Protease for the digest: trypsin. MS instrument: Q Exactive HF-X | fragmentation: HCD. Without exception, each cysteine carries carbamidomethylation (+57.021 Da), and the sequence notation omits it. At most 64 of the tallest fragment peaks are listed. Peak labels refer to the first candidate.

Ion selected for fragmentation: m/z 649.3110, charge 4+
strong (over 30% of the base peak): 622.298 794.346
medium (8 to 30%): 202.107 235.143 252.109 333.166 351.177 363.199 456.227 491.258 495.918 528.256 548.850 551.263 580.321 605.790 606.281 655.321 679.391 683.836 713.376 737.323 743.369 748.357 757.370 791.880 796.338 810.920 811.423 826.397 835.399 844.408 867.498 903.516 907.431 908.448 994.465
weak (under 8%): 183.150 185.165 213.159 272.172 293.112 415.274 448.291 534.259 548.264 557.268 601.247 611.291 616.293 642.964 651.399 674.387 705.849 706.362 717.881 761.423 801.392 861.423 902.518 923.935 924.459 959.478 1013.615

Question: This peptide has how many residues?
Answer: Its length is 23 residues.

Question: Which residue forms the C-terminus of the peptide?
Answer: R (arginine).

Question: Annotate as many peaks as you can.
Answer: 363.199 -> y3 +STR, 491.258 -> y4 +Q, 622.298 -> y5 +M, 737.323 -> y6 +D, 794.346 -> y7 +G, 907.431 -> y8 +L, 994.465 -> y9 +S, 923.935 -> y17(2+), 616.293 -> y17(3+), 252.109 -> b2 +HN, 351.177 -> b3 +V, 611.291 -> b5 +PY, 748.357 -> b6 +H, 605.790 -> b10(2+), 655.321 -> b11(2+) +V, 683.836 -> b12(2+) +G, 456.227 -> b12(3+), 757.370 -> b13(2+) +F, 534.259 -> b14(3+) +S, 844.408 -> b15(2+) +S, 333.166 -> b3-18, 791.880 -> b14-18(2+), 835.399 -> b15-18(2+)

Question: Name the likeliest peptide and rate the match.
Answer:
- HNVPYHPLHDVGFSSLGDMQSTR (almost certain)

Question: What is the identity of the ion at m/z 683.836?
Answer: Peak m/z 683.836 -> b12(2+): the first 12 residues (HNVPYHPLHDVG), charge 2+.